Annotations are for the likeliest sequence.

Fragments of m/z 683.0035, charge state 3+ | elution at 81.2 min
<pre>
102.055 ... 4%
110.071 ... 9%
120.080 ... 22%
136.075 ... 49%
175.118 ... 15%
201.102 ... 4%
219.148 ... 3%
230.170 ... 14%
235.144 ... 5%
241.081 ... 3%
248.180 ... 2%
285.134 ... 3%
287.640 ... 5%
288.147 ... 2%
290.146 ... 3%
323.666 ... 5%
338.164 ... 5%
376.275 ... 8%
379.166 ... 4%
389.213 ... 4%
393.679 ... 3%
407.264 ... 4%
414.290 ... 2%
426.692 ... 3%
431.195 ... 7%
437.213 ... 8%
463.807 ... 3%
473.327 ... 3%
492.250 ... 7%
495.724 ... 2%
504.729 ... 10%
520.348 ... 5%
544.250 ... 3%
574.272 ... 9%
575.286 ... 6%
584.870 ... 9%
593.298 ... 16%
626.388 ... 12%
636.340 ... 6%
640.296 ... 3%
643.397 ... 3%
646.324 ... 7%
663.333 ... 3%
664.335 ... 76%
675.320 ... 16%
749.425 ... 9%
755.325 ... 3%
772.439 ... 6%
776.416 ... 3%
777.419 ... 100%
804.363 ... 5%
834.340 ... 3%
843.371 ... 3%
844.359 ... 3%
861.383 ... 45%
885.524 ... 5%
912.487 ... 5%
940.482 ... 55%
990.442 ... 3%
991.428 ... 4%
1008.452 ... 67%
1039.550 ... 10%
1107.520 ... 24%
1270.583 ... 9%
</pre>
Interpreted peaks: [(175.118, "y1"), (290.146, "y2"), (437.213, "y3"), (574.272, "y4"), (287.640, "y4²⁺"), (675.320, "y5"), (338.164, "y5²⁺"), (804.363, "y6"), (861.383, "y7"), (431.195, "y7²⁺"), (1008.452, "y8"), (504.729, "y8²⁺"), (1107.520, "y9"), (1270.583, "y10"), (379.166, "b1"), (492.250, "b2"), (593.298, "b3"), (664.335, "b4"), (777.419, "b5"), (940.482, "b6"), (1039.550, "b7"), (393.679, "y6-H2O²⁺"), (843.371, "y7-H2O"), (844.359, "y7-NH3"), (990.442, "y8-H2O"), (991.428, "y8-NH3"), (495.724, "y8-H2O²⁺"), (575.286, "b3-H2O"), (646.324, "b4-H2O"), (636.340, "a4"), (749.425, "a5"), (912.487, "a6"), (285.134, "internal-HF"), (102.055, "imm. E"), (110.071, "imm. H"), (120.080, "imm. F"), (136.075, "imm. Y"), (230.170, "whole tag")]
Possible sequences: {"(+229.16)-C(+45.99)ITALYVFGETHFDR": "99%"}
Molecular formula: C90[13C]4H140N21[15N]O25S2; Theoretical neutral mass: 2045.9906 Da; Mass error: -0.9 ppm; Intensity explained: 86%; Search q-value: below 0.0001; Protein: Protein-cysteine N-palmitoyltransferase HHAT-like protein (Hhatl, Q9D1G3); Protein positions: 326-340

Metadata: Sample from Mus musculus. Experimental condition: strain: C57BL/6J; material: quadriceps muscle; extract: TiO2 phosphopeptide enrichment (acetyl-lysine flow-through); sex: female; mixed groups: young, aged, aged + Corylin, pooled reference. Digested with trypsin. Spectra were acquired on Orbitrap Fusion Lumos.